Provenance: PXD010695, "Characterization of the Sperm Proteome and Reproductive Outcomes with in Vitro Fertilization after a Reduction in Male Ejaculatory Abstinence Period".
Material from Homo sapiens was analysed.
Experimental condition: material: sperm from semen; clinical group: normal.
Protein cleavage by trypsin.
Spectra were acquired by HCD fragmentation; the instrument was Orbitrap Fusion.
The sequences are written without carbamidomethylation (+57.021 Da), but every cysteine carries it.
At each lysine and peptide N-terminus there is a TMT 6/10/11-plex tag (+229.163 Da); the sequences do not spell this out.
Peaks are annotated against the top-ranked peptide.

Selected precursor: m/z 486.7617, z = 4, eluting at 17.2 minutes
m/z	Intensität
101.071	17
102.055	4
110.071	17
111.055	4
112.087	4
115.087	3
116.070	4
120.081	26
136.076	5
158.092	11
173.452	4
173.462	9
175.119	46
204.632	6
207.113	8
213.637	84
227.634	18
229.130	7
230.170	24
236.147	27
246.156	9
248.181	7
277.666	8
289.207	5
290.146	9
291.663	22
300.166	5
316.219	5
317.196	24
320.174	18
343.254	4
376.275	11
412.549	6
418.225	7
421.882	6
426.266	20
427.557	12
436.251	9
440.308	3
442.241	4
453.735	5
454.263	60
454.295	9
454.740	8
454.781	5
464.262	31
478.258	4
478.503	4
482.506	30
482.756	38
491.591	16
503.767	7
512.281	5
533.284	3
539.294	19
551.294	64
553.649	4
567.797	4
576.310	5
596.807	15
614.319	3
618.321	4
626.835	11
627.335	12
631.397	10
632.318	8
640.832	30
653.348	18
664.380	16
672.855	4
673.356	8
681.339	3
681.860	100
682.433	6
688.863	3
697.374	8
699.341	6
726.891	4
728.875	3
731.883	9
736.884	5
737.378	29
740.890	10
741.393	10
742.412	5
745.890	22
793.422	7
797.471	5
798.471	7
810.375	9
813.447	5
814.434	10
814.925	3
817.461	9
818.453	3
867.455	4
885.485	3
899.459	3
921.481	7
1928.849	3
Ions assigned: imm(Q) at 101.071, imm(E) at 102.055, imm(H) at 110.071, imm(R-NH3) at 112.087, imm(F) at 120.081, y1-NH3 at 158.092, y1 at 175.119, b2++ at 227.634, y2-NH3 at 229.130, cleaved tag at 230.170, y2 at 246.156, a1 at 289.207, b3++ at 291.663, y3-NH3 at 300.166, b4++ at 320.174, a2 at 426.266, b9+++ at 427.557, b2-H2O at 436.251, GLDR internal at 442.241, b2 at 454.263, y4 at 464.262, p-NH3++++ at 482.506, p-NH3++++ isotope at 482.756, b7-NH3++ at 503.767, b7++ at 512.281, y5-H2O at 533.284, y9++ at 539.294, y5 at 551.294, b8-NH3++ at 567.797, b8++ at 576.310, y10++ at 596.807, b9-NH3++ at 632.318, b9++ at 640.832, y11++ at 653.348, y6 at 664.380, y12-H2O++ at 672.855, y12++ at 681.860, b10-NH3++ at 688.863, b10++ at 697.374, b11-H2O++ at 731.883, y13-H2O++ at 736.884, y13-NH3++ at 737.378, b11++ at 740.890, b11++ isotope at 741.393, y13++ at 745.890, y7 at 793.422, b6 at 867.455, y8 at 921.481
ID: SHQGLDRQELSFAAR
How sure: confident, 99%
Formula: C80[13C]4H135N26[15N]O26
Share of listed intensity explained: 66%
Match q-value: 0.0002
Source protein: Fatty acid synthase (FASN, P49327)
Location: 2407-2421
Observed mass: 1943.018 Da